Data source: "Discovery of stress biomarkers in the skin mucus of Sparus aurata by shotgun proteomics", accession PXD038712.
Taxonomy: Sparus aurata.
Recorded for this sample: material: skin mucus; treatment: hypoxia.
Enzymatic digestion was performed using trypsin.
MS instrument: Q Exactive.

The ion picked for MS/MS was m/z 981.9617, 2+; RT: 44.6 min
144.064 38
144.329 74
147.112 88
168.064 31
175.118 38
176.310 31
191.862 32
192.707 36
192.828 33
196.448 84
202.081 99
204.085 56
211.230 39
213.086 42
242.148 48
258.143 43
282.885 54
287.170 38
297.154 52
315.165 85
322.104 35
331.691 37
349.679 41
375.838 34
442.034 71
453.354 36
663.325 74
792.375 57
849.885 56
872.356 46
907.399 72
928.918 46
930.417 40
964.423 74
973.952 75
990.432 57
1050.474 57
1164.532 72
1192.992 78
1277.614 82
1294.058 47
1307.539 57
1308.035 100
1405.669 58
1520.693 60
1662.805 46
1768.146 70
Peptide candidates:
1) NSLQDQLNATKEEDTEK (0.99)
PTMs: none
Elemental formula: C79H131N23O35
Calculated mass: 1961.9178 Da
Intensity explained: 26%
Bond coverage: 7 of 16
Source protein: Golgin A4 (GOLGA4, A0A671YR02)
Location: 1163-1179
Taxon: Sparus aurata
Order not shown by the fragments: N1-S2, N8-E16
Peak identities:
* 202.081 = b2
* 147.112 = y1
* 315.165 = b3
* 1277.614 = y11
* 1164.532 = y10
* 1520.693 = y13
* 1405.669 = y12
* 297.154 = b3-H2O
* 258.143 = y2-H2O
* 287.170 = a3